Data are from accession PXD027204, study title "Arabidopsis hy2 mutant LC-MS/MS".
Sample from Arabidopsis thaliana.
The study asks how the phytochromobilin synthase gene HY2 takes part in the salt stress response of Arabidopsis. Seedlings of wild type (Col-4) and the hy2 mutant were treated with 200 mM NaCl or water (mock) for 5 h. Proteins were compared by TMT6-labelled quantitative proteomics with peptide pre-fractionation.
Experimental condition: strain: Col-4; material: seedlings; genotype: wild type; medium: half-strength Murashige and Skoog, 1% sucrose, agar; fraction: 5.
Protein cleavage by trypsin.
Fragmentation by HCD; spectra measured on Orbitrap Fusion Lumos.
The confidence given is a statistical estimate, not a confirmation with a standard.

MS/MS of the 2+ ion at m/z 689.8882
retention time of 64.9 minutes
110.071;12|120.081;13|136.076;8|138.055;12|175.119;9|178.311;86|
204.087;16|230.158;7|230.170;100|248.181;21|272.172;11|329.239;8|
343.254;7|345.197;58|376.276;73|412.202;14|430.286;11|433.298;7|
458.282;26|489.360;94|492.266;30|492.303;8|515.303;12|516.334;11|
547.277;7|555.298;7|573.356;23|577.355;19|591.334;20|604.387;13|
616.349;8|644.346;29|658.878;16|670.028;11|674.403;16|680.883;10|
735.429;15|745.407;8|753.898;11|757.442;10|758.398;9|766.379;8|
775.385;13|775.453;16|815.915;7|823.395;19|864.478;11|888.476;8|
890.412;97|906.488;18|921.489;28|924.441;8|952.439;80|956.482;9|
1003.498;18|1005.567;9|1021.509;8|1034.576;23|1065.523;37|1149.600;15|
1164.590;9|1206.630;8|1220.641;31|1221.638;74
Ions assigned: y1 at 376.276 | y2 at 489.360 | y3 at 604.387 | y4 at 735.429 | y5 at 864.478 | y6 at 921.489 | y7 at 1034.576 | b1 at 345.197 | b2 at 458.282 | b3 at 515.303 | b4 at 644.346 | b5 at 775.385 | b6 at 890.412 | b7 at 1003.498 | a2 at 430.286 | a4 at 616.349 | precursor-H2O^2 at 680.883 | intact tag at 230.170
Peptide call: (tmt)-DLGEMDIK(tmt), probability 0.99
PTMs: a TMT 6/10/11-plex tag on the N-terminus and a TMT 6/10/11-plex tag on K8; Chemical formula: C54[13C]8H105N11[15N]2O19S; Share of listed intensity explained: 44%